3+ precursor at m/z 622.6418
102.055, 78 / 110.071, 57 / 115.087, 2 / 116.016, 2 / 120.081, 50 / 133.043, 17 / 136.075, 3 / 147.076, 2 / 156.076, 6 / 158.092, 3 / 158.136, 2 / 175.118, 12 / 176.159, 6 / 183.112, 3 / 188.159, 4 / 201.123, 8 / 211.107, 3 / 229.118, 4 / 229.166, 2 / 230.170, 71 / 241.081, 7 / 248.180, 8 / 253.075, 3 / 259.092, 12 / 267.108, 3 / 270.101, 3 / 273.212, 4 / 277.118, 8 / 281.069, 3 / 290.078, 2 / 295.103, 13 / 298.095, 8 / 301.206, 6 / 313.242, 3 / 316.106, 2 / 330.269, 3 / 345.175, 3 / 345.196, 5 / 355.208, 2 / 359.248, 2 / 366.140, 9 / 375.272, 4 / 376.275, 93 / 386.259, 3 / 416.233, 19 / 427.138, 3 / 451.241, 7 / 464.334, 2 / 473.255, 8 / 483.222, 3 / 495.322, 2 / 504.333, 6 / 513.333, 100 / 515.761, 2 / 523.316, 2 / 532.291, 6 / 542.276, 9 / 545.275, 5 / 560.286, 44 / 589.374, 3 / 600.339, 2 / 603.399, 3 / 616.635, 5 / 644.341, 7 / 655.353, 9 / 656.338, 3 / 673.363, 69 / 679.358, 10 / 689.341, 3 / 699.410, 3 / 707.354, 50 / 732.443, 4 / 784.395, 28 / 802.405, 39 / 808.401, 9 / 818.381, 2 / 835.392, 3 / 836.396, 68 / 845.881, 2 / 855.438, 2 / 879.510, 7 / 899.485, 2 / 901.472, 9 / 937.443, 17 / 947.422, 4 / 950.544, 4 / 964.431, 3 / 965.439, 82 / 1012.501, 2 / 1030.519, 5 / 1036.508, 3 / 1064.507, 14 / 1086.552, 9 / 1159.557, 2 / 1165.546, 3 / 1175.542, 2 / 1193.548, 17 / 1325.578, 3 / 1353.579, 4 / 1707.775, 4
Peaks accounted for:
513.333 → y2
376.275 → y1
965.439 → b7
102.055 → Imm-E
230.170 → intact tag
673.363 → y3
836.396 → b6
110.071 → Imm-H
120.081 → Imm-F
707.354 → b5
560.286 → b4
802.405 → y4
784.395 → y4-18
416.233 → b2
133.043 → Imm-C(cam)
937.443 → a7
1193.548 → b9
1064.507 → b8
259.092 → internal EE
679.358 → a5
808.401 → a6
542.276 → b4-18
901.472 → y5
655.353 → y3-18
201.123 → internal EV-28
277.118 → internal FE
473.255 → b3
298.095 → internal C[Carbamidomethyl]H
451.241 → y5^2+
241.081 → internal EE-18
301.206 → b1
532.291 → a4
1030.519 → y6
616.635 → prec-18^3+
229.118 → internal EV
1353.579 → b10
273.212 → a1
947.422 → b7-18
1036.508 → a8
1165.546 → a9
270.101 → internal C[Carbamidomethyl]H-28
656.338 → y3-17
427.138 → internal Q[Deamidated]C[Carbamidomethyl]H
689.341 → b5-18
1325.578 → a10
211.107 → internal EV-18
818.381 → b6-18
515.761 → y6^2+
290.078 → internal Q[Deamidated]C[Carbamidomethyl]
1012.501 → y6-18
495.322 → y2-18
1159.557 → y7
359.248 → y1-17
1175.542 → b9-18
Best candidate: [TMT6plex]-ADGSFEEVQ[Deamidated]C[Carbamidomethyl]HK[TMT6plex], very strong, 99%
Modifications: a TMT 6/10/11-plex tag on the N-terminus, deamidation on Q9, carbamidomethylation on C10 and a TMT 6/10/11-plex tag on K12
Chemical formula: C74[13C]8H126N18[15N]2O27S
Error: +0.2 ppm
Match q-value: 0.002
Protein match: Thyroglobulin type-1 domain-containing protein (NEMVEDRAFT_v1g107566, A7S7C0)
Residues: 96-107
Organism: Nematostella vectensis
Precursor neutral mass: 1864.904 Da
Residues the ladder does not order: none

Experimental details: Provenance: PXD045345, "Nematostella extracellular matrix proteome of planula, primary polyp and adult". The sample derives from Nematostella vectensis. Conditions of this sample: material: decellularized mesoglea (extracellular matrix). Protease for the digest: trypsin. Acquisition instrument: Q Exactive.